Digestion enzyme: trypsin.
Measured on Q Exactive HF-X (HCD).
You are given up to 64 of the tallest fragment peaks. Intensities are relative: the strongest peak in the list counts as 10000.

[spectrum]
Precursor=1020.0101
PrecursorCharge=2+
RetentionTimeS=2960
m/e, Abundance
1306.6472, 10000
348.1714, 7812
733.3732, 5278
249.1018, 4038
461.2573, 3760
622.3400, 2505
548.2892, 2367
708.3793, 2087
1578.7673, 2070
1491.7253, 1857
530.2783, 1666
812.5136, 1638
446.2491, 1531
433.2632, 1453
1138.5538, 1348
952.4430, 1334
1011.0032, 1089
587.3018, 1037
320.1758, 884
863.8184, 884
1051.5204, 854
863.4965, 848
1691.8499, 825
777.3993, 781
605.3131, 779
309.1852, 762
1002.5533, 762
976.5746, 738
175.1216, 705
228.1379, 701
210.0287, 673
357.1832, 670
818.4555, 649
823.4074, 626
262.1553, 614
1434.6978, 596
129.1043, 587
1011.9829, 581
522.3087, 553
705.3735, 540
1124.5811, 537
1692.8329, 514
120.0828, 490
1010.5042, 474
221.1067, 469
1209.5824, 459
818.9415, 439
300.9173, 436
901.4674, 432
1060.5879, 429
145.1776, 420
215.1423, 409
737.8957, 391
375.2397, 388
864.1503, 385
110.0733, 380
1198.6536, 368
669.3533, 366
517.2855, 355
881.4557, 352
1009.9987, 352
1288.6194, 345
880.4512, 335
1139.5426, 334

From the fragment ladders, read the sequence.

The neutral mass is 2038.006 Da for the 2+ precursor at m/z 1020.0101.

For the y series, read from the C-terminus and start from water plus a proton (19.018):
y1 175.1216: +156.1038 = R
y2 262.1553: +87.0337 = S
y3 375.2397: +113.0844 = L/I
y4 522.3087: +147.0690 = F
y? 708.3793: +186.0706 = a gap (could be W, or A + D, or E + G, in either order)
y? 823.4074: +115.0281 = D
y? 952.4430: +129.0356 = E
y? 1051.5204: +99.0774 = V
y? 1138.5538: +87.0334 = S
y? 1209.5824: +71.0286 = A
y? 1306.6472: +97.0648 = P
y? 1434.6978: +128.0506 = Q
y? 1491.7253: +57.0275 = G
y? 1578.7673: +87.0420 = S
y? 1691.8499: +113.0826 = L/I
Beyond the last y ion, up to the whole peptide (MH+): 347.16 = a gap that this step does not resolve

The b-ion series, read from the N-terminus, with a start of 1.007 (one proton):
b2 249.1018: +248.0945 = a gap (could be M(+15.99) + T, in either order)
b3 348.1714: +99.0696 = V
b4 461.2573: +113.0859 = L/I
b5 548.2892: +87.0319 = S
b6 605.3131: +57.0239 = G
b7 733.3732: +128.0601 = Q
b9 901.4674: +168.0942 = a gap (could be A + P, in either order)

Result: <gap 248.0945>VLSGQPASVED<gap 186.0706>FLSR, incomplete where a mass is shown. Leu and Ile weigh the same, so both are written L.

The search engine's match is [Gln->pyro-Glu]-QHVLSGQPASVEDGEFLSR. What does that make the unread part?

- [Gln->pyro-Glu]-QH: calculated 248.091, observed 248.0945
- GE: calculated 186.064, observed 186.0706
Its calculated mass is 2037.976 Da, and the precursor gives 2038.006.

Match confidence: 0.99
Annotation: {"H immonium": 110.0733, "F immonium": 120.0828, "y1": 175.1216, "a2": 221.1067, "b2": 249.1018, "y2": 262.1553, "a3": 320.1758, "b3": 348.1714, "y3": 375.2397, "a4": 433.2632, "b4": 461.2573, "y4": 522.3087, "b5-H2O": 530.2783, "b5": 548.2892, "b6-H2O": 587.3018, "b6": 605.3131, "a7": 705.3735, "y6": 708.3793, "b7": 733.3732, "y7": 823.4074, "b9": 901.4674, "y8": 952.4430, "prec-H2O²⁺": 1011.0032, "y9": 1051.5204, "y10": 1138.5538, "y11": 1209.5824, "y12": 1306.6472, "y13": 1434.6978, "y14": 1491.7253, "y15": 1578.7673, "y16": 1691.8499}